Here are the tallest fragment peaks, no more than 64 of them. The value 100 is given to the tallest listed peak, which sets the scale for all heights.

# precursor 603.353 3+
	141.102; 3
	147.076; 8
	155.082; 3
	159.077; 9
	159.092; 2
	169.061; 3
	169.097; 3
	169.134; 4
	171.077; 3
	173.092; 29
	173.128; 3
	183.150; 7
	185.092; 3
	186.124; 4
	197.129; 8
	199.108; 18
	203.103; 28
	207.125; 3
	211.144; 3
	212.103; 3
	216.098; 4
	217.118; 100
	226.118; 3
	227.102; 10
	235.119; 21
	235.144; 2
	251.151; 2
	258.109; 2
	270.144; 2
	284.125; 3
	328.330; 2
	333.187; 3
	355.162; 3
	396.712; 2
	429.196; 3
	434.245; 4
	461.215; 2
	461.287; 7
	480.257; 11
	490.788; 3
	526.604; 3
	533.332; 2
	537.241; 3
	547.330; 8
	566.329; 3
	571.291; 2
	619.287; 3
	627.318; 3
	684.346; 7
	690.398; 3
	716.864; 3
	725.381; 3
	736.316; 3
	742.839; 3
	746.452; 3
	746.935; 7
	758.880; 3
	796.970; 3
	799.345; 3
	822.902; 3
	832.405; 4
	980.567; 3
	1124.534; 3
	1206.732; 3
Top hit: GKKFTAPHILIATGGVPT (90%)
Chemical formula: C84H138N22O22 | Calculated monoisotopic mass: 1807.0356 Da | Bond coverage: 8 of 17 | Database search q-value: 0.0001 | Protein match: Glutathione reductase, mitochondrial (Gsr, P47791) | Location: 166-183 | Species: Mus musculus | Precursor neutral mass: 1807.037 Da
Fragment matches: 217.12 y2 | 186.12 b2 | 461.29 b4 | 434.25 b8 2+ | 980.57 b9 | 490.79 b9 2+ | 547.33 b10 2+ | 1206.73 b11 | 746.94 b15 2+ | 199.11 y2-H2O | 169.10 b2-NH3 | 216.10 internal TGG | 270.14 internal TAP

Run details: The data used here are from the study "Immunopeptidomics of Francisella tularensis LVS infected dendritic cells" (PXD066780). These peptides were analyzed without prior protease digestion. What were the spectra measured on? Q Exactive.